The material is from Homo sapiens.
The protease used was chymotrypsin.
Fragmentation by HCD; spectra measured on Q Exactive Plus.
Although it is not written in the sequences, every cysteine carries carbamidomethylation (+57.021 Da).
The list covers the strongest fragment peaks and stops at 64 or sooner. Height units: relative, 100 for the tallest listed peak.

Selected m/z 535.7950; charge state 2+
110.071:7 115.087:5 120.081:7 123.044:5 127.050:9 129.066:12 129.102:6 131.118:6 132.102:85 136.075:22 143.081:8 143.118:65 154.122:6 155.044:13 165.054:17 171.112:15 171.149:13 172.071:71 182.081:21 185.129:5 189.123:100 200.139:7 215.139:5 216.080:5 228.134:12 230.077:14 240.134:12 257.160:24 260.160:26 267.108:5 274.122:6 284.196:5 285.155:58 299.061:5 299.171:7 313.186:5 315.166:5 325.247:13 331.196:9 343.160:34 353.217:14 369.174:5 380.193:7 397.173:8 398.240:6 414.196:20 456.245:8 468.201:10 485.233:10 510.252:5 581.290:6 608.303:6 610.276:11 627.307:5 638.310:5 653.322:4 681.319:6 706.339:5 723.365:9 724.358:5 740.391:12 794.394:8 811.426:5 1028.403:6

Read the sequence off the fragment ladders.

From precursor m/z 535.7950 and charge 2+, the neutral mass comes to 1069.575 Da.

y ladder (C-terminus first), start = water + proton (19.018):
y1 132.102: +113.084 = L/I
y2 189.123: +57.021 = G
y3 260.160: +71.037 = A
y4 331.196: +71.036 = A
Intact peptide (MH+) less the final y ion: 739.39 = an unresolved gap

Reading the b ions from the N-terminus, with a proton (1.007) as the start:
b2 172.071: +171.064 = maybe G + N; order not shown
b3 285.155: +113.084 = L/I
b4 398.240: +113.085 = L/I
b6 627.307: +229.067 = maybe D + N; order not shown
b7 740.391: +113.084 = L/I
b8 811.426: +71.035 = A
From the last b ion to the whole peptide (MH+, less water): 241.15 = maybe L/I + Q; order not shown

Combined: {171.064}LL{229.067}LAAGL. These steps give only the mass of each gap. L is written for L/I.

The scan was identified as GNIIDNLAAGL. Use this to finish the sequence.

171.064: GN, 171.064 by calculation
229.067: DN, 229.070 by calculation
Whole peptide: calculated 1069.577 Da, measured 1069.575.

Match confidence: confident, 99%
Identified fragments:
  132.10 y1
  189.12 y2
  260.16 y3
  331.20 y4
  172.07 b2
  285.16 b3
  398.24 b4
  627.31 b6
  740.39 b7
  811.43 b8
  171.11 y2-H2O
  313.19 y4-H2O
  155.04 b2-NH3
  610.28 b6-NH3
  723.37 b7-NH3
  257.16 a3
  115.09 AA-CO internal
  129.07 AG internal
  143.08 AA internal
  185.13 LA internal
  200.14 NI-CO internal
  228.13 NI internal
  230.08 DN internal
  299.17 NLA internal
  343.16 IDN internal
  414.20 DNLA internal
  456.25 NIID internal